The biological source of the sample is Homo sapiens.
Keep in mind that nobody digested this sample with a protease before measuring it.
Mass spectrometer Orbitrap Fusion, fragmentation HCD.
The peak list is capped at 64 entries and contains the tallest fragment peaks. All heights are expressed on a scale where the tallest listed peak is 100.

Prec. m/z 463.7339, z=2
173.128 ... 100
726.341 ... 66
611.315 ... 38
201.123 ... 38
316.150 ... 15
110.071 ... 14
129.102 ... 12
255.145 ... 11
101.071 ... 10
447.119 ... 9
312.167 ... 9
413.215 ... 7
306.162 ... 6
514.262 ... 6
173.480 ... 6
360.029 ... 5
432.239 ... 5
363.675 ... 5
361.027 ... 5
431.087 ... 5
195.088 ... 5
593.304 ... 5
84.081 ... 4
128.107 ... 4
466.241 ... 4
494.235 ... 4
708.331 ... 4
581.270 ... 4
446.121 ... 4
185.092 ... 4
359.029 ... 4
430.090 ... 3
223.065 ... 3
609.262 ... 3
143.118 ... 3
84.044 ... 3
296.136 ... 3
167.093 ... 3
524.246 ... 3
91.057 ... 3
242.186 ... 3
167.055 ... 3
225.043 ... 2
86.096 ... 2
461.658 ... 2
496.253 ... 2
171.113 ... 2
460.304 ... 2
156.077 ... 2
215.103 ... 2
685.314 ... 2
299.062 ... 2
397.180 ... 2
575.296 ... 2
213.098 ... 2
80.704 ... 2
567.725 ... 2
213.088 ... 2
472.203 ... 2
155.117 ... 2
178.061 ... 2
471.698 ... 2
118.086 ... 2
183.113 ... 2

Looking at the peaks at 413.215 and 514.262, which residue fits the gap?
That is a gap of 101.047, so it matches threonine (T) (residue mass 101.048).

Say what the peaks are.
110.071  immonium H
118.086  y_1
167.093  internal GH-CO
173.128  a_2
183.113  b_2-H2O
185.092  internal DP-CO
195.088  internal GH
201.123  b_2
213.088  internal DP
215.103  internal VD
255.145  y_2
296.136  internal TGH
306.162  y_6++
312.167  y_3
316.150  b_3
363.675  y_7++
413.215  y_4
494.235  internal PTTGH
496.253  y_5-H2O
514.262  y_5
593.304  y_6-H2O
611.315  y_6
708.331  y_7-H2O
726.341  y_7

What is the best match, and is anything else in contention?
TVDPTTGHV (0.99)